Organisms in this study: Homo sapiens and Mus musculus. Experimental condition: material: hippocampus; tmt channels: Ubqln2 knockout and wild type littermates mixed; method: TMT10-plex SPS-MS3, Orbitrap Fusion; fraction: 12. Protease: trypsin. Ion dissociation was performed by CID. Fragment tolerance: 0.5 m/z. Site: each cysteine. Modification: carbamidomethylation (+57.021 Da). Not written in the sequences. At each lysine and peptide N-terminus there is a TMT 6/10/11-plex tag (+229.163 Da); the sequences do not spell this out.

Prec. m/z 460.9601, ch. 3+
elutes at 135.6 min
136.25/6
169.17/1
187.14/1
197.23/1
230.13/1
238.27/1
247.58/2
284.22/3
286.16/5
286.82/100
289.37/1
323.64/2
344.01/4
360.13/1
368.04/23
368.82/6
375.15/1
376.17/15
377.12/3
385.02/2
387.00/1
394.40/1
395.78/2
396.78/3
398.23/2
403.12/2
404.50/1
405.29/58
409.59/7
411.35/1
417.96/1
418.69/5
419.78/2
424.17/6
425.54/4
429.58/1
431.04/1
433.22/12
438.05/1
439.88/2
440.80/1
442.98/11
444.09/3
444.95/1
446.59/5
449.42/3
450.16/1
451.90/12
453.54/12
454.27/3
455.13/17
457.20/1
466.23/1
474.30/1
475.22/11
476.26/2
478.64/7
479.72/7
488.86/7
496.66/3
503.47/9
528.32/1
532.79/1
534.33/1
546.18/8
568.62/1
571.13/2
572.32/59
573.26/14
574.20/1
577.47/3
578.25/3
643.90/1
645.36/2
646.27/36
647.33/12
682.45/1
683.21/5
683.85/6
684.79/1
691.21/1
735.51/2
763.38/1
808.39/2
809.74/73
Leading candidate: GFVLYPVK (confidence 0.98)
Modified residues: only the fixed ones | Calculated mass: 1379.8583 Da | Error: +0.2 ppm | Share of listed intensity explained: 57% | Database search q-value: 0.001 | Protein: DNA-directed RNA polymerase II subunit RPB7 (POLR2G, P62487) | Organism: Homo sapiens | Neutral mass: 1379.858 Da | Order not fixed by the main ion series: G1-L4
Peak annotations: 376.17 [y1]; 475.22 [y2]; 572.32 [y3]; 286.82 [y3^2]; 368.04 [y4^2]; 646.27 [b4]; 405.29 [b5^2]; 453.54 [b6^2]; 503.47 [b7^2]; 455.13 [precursor-H2O^3]; 377.12 [y1+i]; 476.26 [y2+i]; 573.26 [y3+i]; 647.33 [b4+i]